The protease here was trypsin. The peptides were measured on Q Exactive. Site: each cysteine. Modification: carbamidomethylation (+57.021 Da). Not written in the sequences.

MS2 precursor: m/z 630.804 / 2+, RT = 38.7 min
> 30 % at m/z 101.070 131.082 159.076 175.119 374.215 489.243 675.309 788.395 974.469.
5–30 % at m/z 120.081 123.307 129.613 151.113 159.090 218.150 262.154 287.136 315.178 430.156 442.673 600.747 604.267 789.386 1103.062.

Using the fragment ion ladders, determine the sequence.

For precursor m/z 630.804 and charge 2+: neutral mass 1259.593 Da.

We read the y series from the C-terminus, starting from water plus a proton (19.018):
y1 175.119: +156.101 = R
y3 374.215: +199.096 = a gap that may be A + Q (this step gives no order)
y4 489.243: +115.028 = D
y5 604.267: +115.024 = D
y6 675.309: +71.042 = A
y7 788.395: +113.086 = L/I
y8 974.469: +186.074 = W
Gap from the last y ion to MH+: 286.13 = unidentified residues

The b ladder begins at 1.007 (a proton) and is read from the N-terminus:
b2 159.076: +158.069 = a gap that may be A + S, or G + T (this step gives no order)
b3 287.136: +128.060 = Q

So far the sequence reads [158.069]QWLADD[199.096]R, with masses in place of the unread parts. Each L may be isoleucine.

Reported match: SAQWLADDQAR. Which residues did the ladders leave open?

158.069 Da is SA, whose residues add up to 158.069.
199.096 Da is QA, whose residues add up to 199.096.
The whole peptide comes to 1259.589 Da, against 1259.593 measured.

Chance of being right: 99%
Fragment matches:
mz,ion
175.119,y1
374.215,y3
489.243,y4
604.267,y5
675.309,y6
788.395,y7
974.469,y8
159.076,b2
287.136,b3
131.082,a2
430.156,internal-ADDQ
101.070,imm. Q
159.090,imm. W